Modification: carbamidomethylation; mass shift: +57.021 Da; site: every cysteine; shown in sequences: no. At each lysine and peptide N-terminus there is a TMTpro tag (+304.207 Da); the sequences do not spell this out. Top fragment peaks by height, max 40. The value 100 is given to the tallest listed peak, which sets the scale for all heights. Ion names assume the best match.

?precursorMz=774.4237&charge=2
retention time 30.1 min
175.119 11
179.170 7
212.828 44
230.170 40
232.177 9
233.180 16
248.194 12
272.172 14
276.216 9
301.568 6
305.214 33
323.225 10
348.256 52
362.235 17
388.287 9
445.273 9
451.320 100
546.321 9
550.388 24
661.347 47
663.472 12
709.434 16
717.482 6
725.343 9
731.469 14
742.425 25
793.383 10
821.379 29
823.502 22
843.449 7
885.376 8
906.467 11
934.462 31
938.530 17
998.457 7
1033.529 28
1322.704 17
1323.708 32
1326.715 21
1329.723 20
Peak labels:
m/z 305.214: intact tag
m/z 362.235: b1
m/z 445.273: b2-CH4SO
m/z 451.320: y1
m/z 546.321: b3-CH4SO
m/z 550.388: y2
m/z 661.347: b4-CH4SO
m/z 663.472: y3
m/z 725.343: b4
m/z 742.425: precursor-CH4SO 2+
m/z 821.379: b5-CH4SO
m/z 823.502: y4
m/z 885.376: b5
m/z 934.462: b6-CH4SO
m/z 938.530: y5
m/z 998.457: b6
m/z 1033.529: b7-CH4SO
Best match: GM[Oxidation]TDCLVK (prob. 0.99)
Modified residues: oxidation on M2
Share of listed intensity explained: 52%
Backbone bonds with an ion: 6 of 7
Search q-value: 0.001
Protein match: Mitochondrial glutamate carrier 2 (Slc25a18, Q505J6)
Residues: 52-59
Taxon: Rattus norvegicus
Neutral mass: 1546.833 Da
Residues whose order the peaks leave open: M2-T3

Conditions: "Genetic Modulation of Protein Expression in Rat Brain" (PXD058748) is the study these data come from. The sample was obtained from Rattus norvegicus. Experimental condition: material: whole brain. Digested with trypsin. Tandem mass spectra were obtained on Orbitrap Fusion by means of HCD fragmentation.